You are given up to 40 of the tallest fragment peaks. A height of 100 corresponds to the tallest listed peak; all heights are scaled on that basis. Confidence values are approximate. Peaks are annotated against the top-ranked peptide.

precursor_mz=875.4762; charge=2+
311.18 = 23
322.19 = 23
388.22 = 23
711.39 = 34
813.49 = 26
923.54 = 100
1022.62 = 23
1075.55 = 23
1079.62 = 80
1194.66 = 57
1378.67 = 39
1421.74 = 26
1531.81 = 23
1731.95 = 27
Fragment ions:
322.19 → y2
711.39 → y5
923.54 → y7
1022.62 → y8
1079.62 → y9
1194.66 → y10
1531.81 → y13-H2O
What it could be:
1. LSQNLDGVVIEFLFR (confidence 90%)
Precursor mass error: -4.7 ppm
Intensity explained: 65%
Bond coverage: 6 of 14
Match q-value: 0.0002
Protein match: Protein EFR3 homolog B (Efr3b, Q6ZQ18)
Position in protein: 642-656
Protein's organism: Mus musculus
Precursor neutral mass: 1748.938 Da

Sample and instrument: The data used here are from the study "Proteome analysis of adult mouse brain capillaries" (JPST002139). The sample was prepared from Mus musculus. Sample conditions: time: adult. Digested with trypsin. The instrument used was TripleTOF 5600.